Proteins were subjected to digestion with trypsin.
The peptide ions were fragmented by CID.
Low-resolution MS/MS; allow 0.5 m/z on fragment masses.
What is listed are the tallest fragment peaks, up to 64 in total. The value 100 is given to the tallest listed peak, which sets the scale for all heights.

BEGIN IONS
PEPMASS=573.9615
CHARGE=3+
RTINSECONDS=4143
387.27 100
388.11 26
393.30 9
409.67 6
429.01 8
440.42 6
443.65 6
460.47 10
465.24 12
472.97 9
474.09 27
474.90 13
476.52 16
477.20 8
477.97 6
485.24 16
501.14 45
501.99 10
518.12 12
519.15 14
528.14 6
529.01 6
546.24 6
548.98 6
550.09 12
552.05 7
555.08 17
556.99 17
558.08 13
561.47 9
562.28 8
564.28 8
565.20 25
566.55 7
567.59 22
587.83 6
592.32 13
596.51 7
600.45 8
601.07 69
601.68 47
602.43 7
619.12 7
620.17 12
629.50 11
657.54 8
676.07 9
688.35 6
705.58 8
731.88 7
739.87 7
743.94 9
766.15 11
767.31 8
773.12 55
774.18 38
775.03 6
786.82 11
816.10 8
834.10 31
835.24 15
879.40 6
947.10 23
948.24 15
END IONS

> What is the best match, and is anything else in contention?
- EYLIAEDLPDVDISK: 0.99

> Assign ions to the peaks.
{"676.07": "y6", "773.12": "y7", "387.27": "y7²⁺", "443.65": "y8²⁺", "501.14": "y9²⁺", "601.07": "y11²⁺", "657.54": "y12²⁺", "519.15": "b4", "834.10": "b7", "947.10": "b8", "474.09": "b8²⁺", "629.50": "b11²⁺", "743.94": "b13²⁺", "465.24": "b8-H2O²⁺", "835.24": "b7+i", "948.24": "b8+i"}

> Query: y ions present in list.
y6, y7, y8, y9, y11 and y12.

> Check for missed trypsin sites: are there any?
No.